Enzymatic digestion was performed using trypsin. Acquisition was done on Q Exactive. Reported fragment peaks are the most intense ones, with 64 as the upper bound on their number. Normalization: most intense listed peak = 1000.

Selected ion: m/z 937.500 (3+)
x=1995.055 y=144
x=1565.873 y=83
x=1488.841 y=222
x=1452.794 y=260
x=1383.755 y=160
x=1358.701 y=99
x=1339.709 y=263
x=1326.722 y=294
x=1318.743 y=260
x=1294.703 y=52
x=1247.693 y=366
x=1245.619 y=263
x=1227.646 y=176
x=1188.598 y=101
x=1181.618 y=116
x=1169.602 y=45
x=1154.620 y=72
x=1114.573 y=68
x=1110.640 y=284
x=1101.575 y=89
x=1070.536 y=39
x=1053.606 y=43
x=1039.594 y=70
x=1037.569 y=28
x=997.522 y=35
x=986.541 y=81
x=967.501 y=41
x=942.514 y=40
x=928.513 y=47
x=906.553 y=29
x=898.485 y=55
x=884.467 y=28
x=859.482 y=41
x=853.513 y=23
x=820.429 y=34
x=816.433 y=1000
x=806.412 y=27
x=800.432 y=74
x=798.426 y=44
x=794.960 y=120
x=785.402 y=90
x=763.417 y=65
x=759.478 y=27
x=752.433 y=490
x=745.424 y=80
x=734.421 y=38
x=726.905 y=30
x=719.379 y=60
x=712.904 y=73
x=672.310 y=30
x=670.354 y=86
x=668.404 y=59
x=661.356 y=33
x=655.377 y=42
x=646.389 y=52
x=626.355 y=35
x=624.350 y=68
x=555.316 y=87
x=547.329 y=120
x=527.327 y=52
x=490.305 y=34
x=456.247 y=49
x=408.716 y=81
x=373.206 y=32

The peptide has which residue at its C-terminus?
K, that is, lysine.

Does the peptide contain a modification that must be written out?
Yes, this peptide has oxidation on M23.

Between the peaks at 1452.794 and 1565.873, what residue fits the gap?
Peak-to-peak difference 113.079; matches leucine or isoleucine (L/I), residue mass 113.084.

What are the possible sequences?
IGVGEVIKGWDQGILGSDGIPPM[Oxidation]LTGGK, probability 0.99

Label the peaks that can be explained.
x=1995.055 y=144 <b20>
x=1565.873 y=83 <b15>
x=1488.841 y=222 <none>
x=1452.794 y=260 <b14>
x=1383.755 y=160 <none>
x=1358.701 y=99 <y14>
x=1339.709 y=263 <b13>
x=1326.722 y=294 <none>
x=1318.743 y=260 <none>
x=1294.703 y=52 <y14-64>
x=1247.693 y=366 <none>
x=1245.619 y=263 <y13>
x=1227.646 y=176 <none>
x=1188.598 y=101 <y12>
x=1181.618 y=116 <y13-64>
x=1169.602 y=45 <y23-17^2>
x=1154.620 y=72 <b11>
x=1114.573 y=68 <none>
x=1110.640 y=284 <none>
x=1101.575 y=89 <y11>
x=1070.536 y=39 <none>
x=1053.606 y=43 <none>
x=1039.594 y=70 <b10>
x=1037.569 y=28 <b21-18^2>
x=997.522 y=35 <none>
x=986.541 y=81 <y10>
x=967.501 y=41 <none>
x=942.514 y=40 <none>
x=928.513 y=47 <none>
x=906.553 y=29 <none>
x=898.485 y=55 <none>
x=884.467 y=28 <none>
x=859.482 y=41 <none>
x=853.513 y=23 <b9>
x=820.429 y=34 <y17-17^2>
x=816.433 y=1000 <y8>
x=806.412 y=27 <none>
x=800.432 y=74 <none>
x=798.426 y=44 <y8-18>
x=794.960 y=120 <none>
x=785.402 y=90 <none>
x=763.417 y=65 <none>
x=759.478 y=27 <none>
x=752.433 y=490 <y8-64>
x=745.424 y=80 <none>
x=734.421 y=38 <none>
x=726.905 y=30 <b14^2>
x=719.379 y=60 <y7>
x=712.904 y=73 <none>
x=672.310 y=30 <none>
x=670.354 y=86 <b13^2>
x=668.404 y=59 <b7>
x=661.356 y=33 <b13-18^2>
x=655.377 y=42 <y7-64>
x=646.389 y=52 <none>
x=626.355 y=35 <none>
x=624.350 y=68 <none>
x=555.316 y=87 <b6>
x=547.329 y=120 <none>
x=527.327 y=52 <none>
x=490.305 y=34 <none>
x=456.247 y=49 <b5>
x=408.716 y=81 <y8^2>
x=373.206 y=32 <none>
Further peaks fit a co-eluting peptide: GVEVGLAHGFFLVGPFVK, 2+, precursor 937.03. Ions: y4 490.305, y5 547.329, b7 626.355, y7 759.478, b8 763.417, y8 906.553, b10 967.501, y10 1110.640, b11 1114.573, y11 1247.693, y12 1318.743, b13 1326.722, b14 1383.755, y14 1488.841